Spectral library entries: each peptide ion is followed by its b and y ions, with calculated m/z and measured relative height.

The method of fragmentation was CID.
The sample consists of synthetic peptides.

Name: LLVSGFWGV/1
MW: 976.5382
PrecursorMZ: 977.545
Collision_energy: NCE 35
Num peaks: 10
361.187 9 y3
413.276 1 b4
470.297 3 b5
508.255 6 y4
565.277 4 y5
617.366 51 b6
652.309 25 y6
751.377 17 y7
803.445 100 b7
860.466 45 b8

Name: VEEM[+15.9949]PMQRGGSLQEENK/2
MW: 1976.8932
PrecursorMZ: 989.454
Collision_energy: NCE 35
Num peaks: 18
519.241 33 y4
737.359 83 y13++
760.384 17 y6
810.877 83 y14++
847.416 33 y7
861.348 17 b7
875.398 100 y15++
916.401 17 b16++
939.920 17 y16++
961.458 50 y9
1017.449 17 b8
1117.560 33 y10
1131.492 17 b10
1245.618 17 y11
1331.608 33 b12
1473.711 50 y13
1588.709 17 b14
1717.752 17 b15

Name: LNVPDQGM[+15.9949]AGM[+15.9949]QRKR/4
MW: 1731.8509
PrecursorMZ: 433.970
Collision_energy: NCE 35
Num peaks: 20
175.119 1 y1
228.134 17 b2
294.190 1 y4++
327.203 13 b3
337.173 3 y8+++
356.180 10 y9+++
396.219 6 y6++
398.866 5 y10+++
424.255 3 b4
469.559 100 y12+++
502.582 48 y13+++
505.255 8 y8++
520.254 2 b14+++
533.766 12 y9++
539.282 2 b5
540.596 5 y14+++
597.795 2 y10++
667.341 1 b6
703.835 3 y12++
724.362 1 b7

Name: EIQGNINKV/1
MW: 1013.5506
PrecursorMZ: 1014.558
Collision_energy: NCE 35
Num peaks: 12
360.224 16 y3
371.193 5 b3
428.214 3 b4
473.308 21 y4
542.257 27 b5
587.351 16 y5
644.373 61 y6
655.341 100 b6
769.384 26 b7
772.431 47 y7
885.515 42 y8
897.479 39 b8

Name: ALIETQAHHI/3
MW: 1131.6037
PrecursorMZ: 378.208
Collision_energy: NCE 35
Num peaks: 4
185.128 8 b2
418.206 8 y7++
474.749 100 y8++
531.291 2 y9++

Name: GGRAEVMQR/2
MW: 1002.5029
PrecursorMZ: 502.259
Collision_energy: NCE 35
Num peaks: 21
171.598 3 b4++
175.119 49 y1
236.119 2 b5++
271.151 27 b3
285.653 19 b6++
303.178 27 y2
331.668 2 y5++
342.188 12 b4
351.174 7 b7++
367.187 5 y6++
415.203 14 b8++
434.218 42 y3
445.237 15 y7++
471.231 88 b5
473.748 19 y8++
533.286 95 y4
570.299 56 b6
662.329 44 y5
701.340 76 b7
733.366 100 y6
829.398 93 b8